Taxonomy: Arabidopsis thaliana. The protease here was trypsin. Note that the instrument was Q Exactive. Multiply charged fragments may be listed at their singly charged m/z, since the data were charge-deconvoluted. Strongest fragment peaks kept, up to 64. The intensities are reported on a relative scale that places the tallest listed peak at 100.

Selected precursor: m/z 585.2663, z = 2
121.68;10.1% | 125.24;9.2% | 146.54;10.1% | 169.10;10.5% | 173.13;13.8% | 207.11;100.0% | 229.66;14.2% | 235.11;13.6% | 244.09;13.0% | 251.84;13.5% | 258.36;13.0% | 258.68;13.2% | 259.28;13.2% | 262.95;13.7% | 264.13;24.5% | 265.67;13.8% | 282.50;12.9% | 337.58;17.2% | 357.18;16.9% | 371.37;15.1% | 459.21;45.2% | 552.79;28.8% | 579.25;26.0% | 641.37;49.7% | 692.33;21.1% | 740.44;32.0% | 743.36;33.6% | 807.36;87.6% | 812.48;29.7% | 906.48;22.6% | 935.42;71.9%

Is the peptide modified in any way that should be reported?
Yes, it is modified: oxidation on M8.

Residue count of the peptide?
Residue count: 9.

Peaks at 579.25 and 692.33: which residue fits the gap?
The residue mass of leucine or isoleucine (L/I) is 113.08, which matches the gap of 113.08.

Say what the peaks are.
y4+ (579.25) | y5+ (692.33) | y6+ (807.36) | y7+ (935.42) | b2+ (235.11) | y6-CH4SO+ (743.36) | y7-H2O++ (459.21) | a2+ (207.11) | QD internal (244.09) | QDL internal (357.18)

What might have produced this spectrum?
1. SFQDLQEM[Oxidation]R [0.99]

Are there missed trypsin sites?
The peptide contains none.

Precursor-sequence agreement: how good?
Expected m/z 585.2664; deviation -0.2 ppm.